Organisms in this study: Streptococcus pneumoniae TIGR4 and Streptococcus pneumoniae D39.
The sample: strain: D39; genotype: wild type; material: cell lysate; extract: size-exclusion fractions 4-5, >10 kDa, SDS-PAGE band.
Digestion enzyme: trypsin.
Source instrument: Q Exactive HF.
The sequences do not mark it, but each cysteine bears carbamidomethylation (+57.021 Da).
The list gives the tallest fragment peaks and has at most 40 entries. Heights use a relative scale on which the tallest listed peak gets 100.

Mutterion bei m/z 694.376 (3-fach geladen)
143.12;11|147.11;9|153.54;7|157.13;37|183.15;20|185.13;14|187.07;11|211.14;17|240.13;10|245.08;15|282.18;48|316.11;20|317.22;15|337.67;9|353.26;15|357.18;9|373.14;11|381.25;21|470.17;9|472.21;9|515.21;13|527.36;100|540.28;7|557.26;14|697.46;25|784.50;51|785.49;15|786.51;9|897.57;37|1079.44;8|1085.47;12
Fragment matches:
147.11 y1 +K
317.22 y3 +AV
527.36 y5 +PL
697.46 y7 +GI
784.50 y8 +S
897.57 y9 +L
185.13 b2 +AI
557.26 b6
1085.47 b11
157.13 a2
183.15 int(IP-CO)
187.07 int(DA)
211.14 int(IP)
245.08 int(DE)
282.18 int(PLA)
316.11 int(DEA)
373.14 int(DEAG)
381.25 int(GIPL)
Assignment: AIDEAGIDADNVLSGIPLAVK
Assignment confidence: good
Close rivals: none
Modifications: none; Molecular formula: C91H153N23O32; Intensity explained: 78%; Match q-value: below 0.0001; Source protein: Glutamyl-tRNA(Gln) amidotransferase subunit A (gatA, Q04M41); Location: 57-77; Species: Streptococcus pneumoniae; Observed mass: 2080.106 Da